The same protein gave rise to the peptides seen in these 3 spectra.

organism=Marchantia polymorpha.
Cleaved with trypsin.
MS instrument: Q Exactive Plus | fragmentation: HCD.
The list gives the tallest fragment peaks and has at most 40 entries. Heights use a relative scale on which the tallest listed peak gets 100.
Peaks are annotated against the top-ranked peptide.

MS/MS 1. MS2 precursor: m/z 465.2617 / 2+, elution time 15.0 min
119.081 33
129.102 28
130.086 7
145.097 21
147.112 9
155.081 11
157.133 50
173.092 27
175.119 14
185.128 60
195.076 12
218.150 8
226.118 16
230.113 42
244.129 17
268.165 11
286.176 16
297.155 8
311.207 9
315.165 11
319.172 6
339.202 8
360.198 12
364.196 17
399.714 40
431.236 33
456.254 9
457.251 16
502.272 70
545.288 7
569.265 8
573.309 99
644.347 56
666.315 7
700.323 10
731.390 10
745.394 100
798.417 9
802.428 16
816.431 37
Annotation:
int(AT-CO): 145.097
int(AT-H2O): 155.081
a2: 157.133
int(AT): 173.092
y1: 175.119
b2: 185.128
int(ATA-H2O): 226.118
int(ATA): 244.129
b3-H2O: 268.165
b3: 286.176
int(ATAA): 315.165
b4-H2O: 339.202
y3: 360.198
y8-H2O^2+: 364.196
y9-H2O^2+: 399.714
y4: 431.236
p-H2O^2+: 456.254
y5: 502.272
y6: 573.309
y7: 644.347
y8: 745.394
y9-H2O: 798.417
y9: 816.431
Best candidate: IATAAAAQGR
Confidence: very strong, 99%

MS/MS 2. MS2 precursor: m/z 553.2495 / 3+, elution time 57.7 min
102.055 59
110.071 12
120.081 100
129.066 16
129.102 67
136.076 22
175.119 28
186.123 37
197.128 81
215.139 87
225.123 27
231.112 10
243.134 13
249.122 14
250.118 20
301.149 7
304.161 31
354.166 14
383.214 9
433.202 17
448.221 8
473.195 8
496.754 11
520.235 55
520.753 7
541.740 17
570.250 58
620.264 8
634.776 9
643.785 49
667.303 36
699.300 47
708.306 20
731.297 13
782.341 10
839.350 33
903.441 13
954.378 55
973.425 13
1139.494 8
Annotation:
a1: 102.055
imm F: 120.081
y1: 175.119
int(GK): 186.123
a2: 215.139
b2-H2O: 225.123
b2: 243.134
int(GKD): 301.149
y2: 304.161
b3-H2O: 354.166
y3: 433.202
int(FGKD): 448.221
y4: 520.235
y9^2+: 541.740
y10^2+: 570.250
y11-H2O^2+: 634.776
y11^2+: 643.785
y5: 667.303
y12-H2O^2+: 699.300
y12^2+: 708.306
y7: 839.350
y8: 954.378
b9-H2O: 973.425
y10: 1139.494
Best candidate: EIEFGKDGDFSEER
Confidence: very strong, 99%

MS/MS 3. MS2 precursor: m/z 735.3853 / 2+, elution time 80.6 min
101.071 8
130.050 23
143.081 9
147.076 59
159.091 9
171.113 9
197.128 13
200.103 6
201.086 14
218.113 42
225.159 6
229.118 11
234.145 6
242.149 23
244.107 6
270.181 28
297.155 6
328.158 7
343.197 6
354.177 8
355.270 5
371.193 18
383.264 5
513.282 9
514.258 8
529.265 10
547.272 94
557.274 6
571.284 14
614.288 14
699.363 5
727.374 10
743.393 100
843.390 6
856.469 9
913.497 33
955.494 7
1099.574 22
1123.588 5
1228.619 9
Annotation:
b2: 143.081
imm W: 159.091
int(AV): 171.113
int(PV): 197.128
int(VE): 229.118
y2: 234.145
b3: 242.149
int(WG): 244.107
a4: 343.197
b4: 371.193
y5-H2O: 529.265
y5: 547.272
b5: 557.274
b6: 614.288
b7: 727.374
y7: 743.393
y8: 856.469
y9: 913.497
y10: 1099.574
y11: 1228.619
Best candidate: AAVEWGIPVPTDSK
Confidence: very strong, 99%

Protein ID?
methionine--tRNA ligase (AXG93_4022s1150, A0A176W0G5).

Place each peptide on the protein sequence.
IATAAAAQGR (198-207), AAVEWGIPVPTDSK (349-362), EIEFGKDGDFSEER (472-485).

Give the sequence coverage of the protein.
38 of the 692 residues, or 5%.